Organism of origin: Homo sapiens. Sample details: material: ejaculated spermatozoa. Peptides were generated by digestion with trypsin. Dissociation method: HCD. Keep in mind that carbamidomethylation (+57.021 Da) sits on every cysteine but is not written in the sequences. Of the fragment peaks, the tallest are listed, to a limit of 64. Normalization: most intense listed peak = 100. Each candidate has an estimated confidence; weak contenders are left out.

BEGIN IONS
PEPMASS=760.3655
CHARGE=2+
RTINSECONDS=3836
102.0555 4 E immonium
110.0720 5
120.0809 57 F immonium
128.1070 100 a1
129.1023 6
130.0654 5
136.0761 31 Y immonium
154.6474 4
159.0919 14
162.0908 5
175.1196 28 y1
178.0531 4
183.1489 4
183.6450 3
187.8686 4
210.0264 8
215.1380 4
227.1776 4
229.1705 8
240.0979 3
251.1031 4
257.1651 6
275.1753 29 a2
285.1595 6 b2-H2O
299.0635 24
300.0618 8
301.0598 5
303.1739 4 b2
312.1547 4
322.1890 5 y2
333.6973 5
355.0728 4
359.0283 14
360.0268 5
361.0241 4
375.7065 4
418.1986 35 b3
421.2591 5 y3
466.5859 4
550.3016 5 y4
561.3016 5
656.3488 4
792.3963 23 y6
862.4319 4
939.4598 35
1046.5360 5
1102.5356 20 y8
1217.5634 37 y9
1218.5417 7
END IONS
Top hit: [+42.0106]-LFDYFNQEVFR (99%)
Modifications: acetylation on the N-terminus; Error: +1.4 ppm; Source protein: Inositol polyphosphate-5-phosphatase A (INPP5A, Q14642); Neutral mass: 1518.716 Da; Order not fixed by the main ion series: L1-F2, Y4-F5, N6-Q7